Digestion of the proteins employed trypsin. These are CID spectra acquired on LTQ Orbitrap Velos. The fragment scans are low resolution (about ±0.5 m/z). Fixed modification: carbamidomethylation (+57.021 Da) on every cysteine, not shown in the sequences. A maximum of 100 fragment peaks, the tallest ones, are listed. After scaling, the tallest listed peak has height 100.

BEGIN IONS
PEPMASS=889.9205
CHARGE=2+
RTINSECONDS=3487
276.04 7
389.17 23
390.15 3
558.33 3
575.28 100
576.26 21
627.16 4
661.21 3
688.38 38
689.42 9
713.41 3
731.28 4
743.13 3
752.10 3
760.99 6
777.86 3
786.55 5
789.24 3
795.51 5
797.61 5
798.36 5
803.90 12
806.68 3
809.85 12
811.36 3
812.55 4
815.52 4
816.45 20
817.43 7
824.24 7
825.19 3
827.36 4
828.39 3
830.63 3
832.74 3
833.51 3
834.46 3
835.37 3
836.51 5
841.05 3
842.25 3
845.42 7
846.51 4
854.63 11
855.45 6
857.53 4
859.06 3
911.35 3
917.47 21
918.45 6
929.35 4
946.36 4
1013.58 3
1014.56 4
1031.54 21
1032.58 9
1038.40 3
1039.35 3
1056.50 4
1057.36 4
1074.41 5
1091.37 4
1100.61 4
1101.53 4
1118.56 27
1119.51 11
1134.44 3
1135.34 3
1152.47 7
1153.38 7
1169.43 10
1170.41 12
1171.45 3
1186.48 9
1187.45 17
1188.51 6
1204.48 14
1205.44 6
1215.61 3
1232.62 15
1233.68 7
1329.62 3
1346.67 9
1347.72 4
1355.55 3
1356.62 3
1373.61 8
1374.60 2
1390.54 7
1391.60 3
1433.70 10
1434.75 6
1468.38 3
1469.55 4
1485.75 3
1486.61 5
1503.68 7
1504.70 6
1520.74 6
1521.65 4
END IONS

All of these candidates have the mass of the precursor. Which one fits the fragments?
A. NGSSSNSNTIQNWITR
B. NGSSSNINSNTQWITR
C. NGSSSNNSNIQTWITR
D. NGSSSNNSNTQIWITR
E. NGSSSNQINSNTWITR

D fits best. Match counts for b and y ions: 16 for A, 15 for B, 17 for C, 20 for D and 13 for E.

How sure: 99%
Interpreted peaks:
* 575.28 = y4+
* 688.38 = y5+
* 1118.56 = y9+
* 389.17 = y3+
* 917.47 = y7+
* 576.26 = y4+ iso1
* 1031.54 = y8+
* 816.45 = y6+
* 1187.45 = b12-NH3+
* 1232.62 = y10+
* 1204.48 = b12+
* 1119.51 = y9+ iso1
* 1433.70 = y12+
* 689.42 = y5+ iso1
* 1346.67 = y11+
* 1032.58 = y8+ iso1
* 1186.48 = b12-H2O+
* 1373.61 = b13-NH3+
* 276.04 = y2+
* 1390.54 = b13+
* 817.43 = y6+ iso1
* 1233.68 = y10+ iso1
* 1188.51 = b12-NH3+ iso1
* 918.45 = y7+ iso1
* 1520.74 = y13+
* 1205.44 = b12+ iso1
* 1434.75 = y12+ iso1
* 1074.41 = b11-NH3+
* 1486.61 = b14-NH3+
* 1101.53 = y9-NH3+
* 1091.37 = b11+
* 946.36 = b10-NH3+
* 1347.72 = y11+ iso1
* 1014.56 = y8-NH3+
* 1100.61 = y9-H2O+
* 1521.65 = y13+ iso1
* 731.28 = b8-NH3+
* 1013.58 = y8-H2O+
* 1391.60 = b13+ iso1
* 558.33 = y4-NH3+
* 1329.62 = y11-NH3+
* 390.15 = y3+ iso1
* 661.21 = b7+
* 1215.61 = y10-NH3+
* 1374.60 = b13-NH3+ iso1